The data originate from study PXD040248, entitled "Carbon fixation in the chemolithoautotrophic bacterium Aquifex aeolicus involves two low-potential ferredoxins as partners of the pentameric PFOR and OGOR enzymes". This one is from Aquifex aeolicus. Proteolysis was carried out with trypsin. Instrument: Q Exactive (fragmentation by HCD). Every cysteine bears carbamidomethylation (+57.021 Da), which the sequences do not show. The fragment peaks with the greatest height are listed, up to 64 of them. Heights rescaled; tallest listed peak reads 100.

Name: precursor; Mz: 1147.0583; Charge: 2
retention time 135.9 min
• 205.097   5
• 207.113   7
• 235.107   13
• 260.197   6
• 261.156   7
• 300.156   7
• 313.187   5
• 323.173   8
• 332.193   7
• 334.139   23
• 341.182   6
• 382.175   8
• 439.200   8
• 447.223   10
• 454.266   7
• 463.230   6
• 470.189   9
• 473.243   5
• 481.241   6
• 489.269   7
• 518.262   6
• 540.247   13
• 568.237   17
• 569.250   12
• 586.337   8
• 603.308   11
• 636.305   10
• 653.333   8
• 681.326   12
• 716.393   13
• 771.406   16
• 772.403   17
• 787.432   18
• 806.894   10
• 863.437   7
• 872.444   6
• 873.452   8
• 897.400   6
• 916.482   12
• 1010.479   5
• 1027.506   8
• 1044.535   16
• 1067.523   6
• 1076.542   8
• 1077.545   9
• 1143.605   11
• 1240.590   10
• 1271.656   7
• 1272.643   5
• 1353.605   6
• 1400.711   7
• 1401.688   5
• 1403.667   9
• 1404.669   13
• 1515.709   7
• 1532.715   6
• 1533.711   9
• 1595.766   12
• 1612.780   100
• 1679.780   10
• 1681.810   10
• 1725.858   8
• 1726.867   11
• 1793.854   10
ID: AYFGELPDEQVQEALNNDLK
Confidence: 99%
Formula: C101H153N25O36 | Precursor mass error: +4.8 ppm | Share of listed intensity explained: 60% | Bonds covered: 16 of 19 | Protein's organism: Aquifex aeolicus | Peptide ends: one end was not made by the enzyme | Residues the ladder does not order: A1-Y2, N17-D18, L19-K20
Matched peaks: 260.20 is y2; 489.27 is y4; 603.31 is y5; 716.39 is y6; 787.43 is y7; 916.48 is y8; 1044.54 is y9; 1143.61 is y10; 1271.66 is y11; 1400.71 is y12; 1515.71 is y13; 1612.78 is y14; 806.89 is y14^2+; 1725.86 is y15; 863.44 is y15^2+; 235.11 is b2; 382.18 is b3; 439.20 is b4; 568.24 is b5; 681.33 is b6; 1027.51 is y9-NH3; 1595.77 is y14-NH3; 207.11 is a2; 540.25 is a5; 653.33 is a6; 205.10 is int FG; 300.16 is int GEL; 334.14 is int FGE; 447.22 is int FGEL; 470.19 is int PDEQ; 1726.87 is y15 iso1